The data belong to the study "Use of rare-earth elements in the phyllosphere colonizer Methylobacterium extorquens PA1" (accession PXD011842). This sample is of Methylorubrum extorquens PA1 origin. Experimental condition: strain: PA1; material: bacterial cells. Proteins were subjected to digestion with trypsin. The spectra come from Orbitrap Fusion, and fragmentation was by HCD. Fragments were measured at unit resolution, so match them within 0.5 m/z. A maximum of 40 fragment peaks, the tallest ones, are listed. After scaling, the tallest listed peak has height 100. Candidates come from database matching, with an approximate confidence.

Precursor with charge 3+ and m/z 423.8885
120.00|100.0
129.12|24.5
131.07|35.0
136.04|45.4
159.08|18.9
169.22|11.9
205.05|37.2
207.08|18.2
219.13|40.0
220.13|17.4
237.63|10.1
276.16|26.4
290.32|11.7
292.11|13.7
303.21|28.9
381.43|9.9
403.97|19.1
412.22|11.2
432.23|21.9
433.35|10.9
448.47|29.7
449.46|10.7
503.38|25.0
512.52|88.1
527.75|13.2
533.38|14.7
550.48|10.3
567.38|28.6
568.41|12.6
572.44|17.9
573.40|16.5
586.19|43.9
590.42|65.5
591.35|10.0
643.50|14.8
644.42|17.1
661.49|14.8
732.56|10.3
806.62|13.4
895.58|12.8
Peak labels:
- imm F, 120.00
- imm Y, 136.04
- a2, 219.13
- a3, 276.16
- y3, 290.32
- y8^2, 448.47
- y10-18^2, 503.38
- y10^2, 512.52
- y5, 533.38
- y11^2, 586.19
- y6, 661.49
- y7, 732.56
- y8, 895.58
Suggested sequence: VFGAYAKKDEAA - confident, 99%
Share of listed intensity explained: 47%; Bonds covered: 7 of 11; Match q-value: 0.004; Source protein: Large ribosomal subunit protein uL10 (rplJ, A9W8N6); Order taken from the database: G3-A4, K8-D9, E10-A12